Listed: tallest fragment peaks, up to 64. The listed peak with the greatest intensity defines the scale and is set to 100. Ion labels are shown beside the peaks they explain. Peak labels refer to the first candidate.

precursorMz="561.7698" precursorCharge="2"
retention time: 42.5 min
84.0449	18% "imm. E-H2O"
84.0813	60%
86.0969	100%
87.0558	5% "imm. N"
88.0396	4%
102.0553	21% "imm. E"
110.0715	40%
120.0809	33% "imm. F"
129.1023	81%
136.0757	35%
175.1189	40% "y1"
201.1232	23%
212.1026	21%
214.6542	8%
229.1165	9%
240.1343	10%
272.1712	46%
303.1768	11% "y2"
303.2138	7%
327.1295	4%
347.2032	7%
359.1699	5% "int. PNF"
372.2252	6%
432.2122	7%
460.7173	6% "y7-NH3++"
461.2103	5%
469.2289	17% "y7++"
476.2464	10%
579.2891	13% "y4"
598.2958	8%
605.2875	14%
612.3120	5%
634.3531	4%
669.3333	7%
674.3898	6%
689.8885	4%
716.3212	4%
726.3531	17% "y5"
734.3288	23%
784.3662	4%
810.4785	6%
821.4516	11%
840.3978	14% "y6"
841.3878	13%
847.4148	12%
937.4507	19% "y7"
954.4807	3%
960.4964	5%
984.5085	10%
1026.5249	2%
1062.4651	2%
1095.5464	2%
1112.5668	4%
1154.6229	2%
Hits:
1. ANPNFFEQR - high, 99%
PTMs: none | Formula: C50H71N15O15 | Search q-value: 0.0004 | From protein: AF4/FMR2 family member 4 (Aff4, Q9ESC8) | Position in protein: 90-98 | Observed mass: 1121.525 Da

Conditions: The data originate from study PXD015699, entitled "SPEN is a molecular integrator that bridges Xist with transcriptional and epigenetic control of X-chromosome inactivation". The sample comes from Mus musculus. Sample conditions: material: nuclear extract; extract: GFP-trap immunoprecipitate. Enzyme: trypsin. Spectra from Q Exactive HF-X, fragmentation method HCD.